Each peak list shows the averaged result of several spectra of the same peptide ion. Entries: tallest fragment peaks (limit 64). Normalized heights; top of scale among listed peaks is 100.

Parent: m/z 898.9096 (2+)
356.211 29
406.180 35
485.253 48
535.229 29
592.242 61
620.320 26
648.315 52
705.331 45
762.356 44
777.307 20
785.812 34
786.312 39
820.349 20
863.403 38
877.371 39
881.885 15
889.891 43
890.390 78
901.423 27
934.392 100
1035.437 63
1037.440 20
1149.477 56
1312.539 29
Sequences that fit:
#1 LLEEYNTGGDLGEAC[+57.0215]R (prob. 0.99)
Chemical formula: C74H117N21O29S | Share of listed intensity explained: 94% | Bond coverage: 11 of 15 | Residues whose order the peaks leave open: G12-E13, A14-R16
Marked peaks:
mz,ion
356.211,b3
406.180,y3
485.253,b4
535.229,int. LEEY
592.242,y5
620.320,a5
648.315,b5
705.331,y6
762.356,b6
777.307,y14-NH3²⁺
785.812,y14²⁺
786.312,y14²⁺ M+1
820.349,y7
863.403,b7
877.371,y8
889.891,precursor-H2O²⁺
890.390,precursor-NH3²⁺
934.392,y9
1035.437,y10
1149.477,y11
1312.539,y12

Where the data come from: The biological source of the sample is Zea mays. Fragmentation by CID.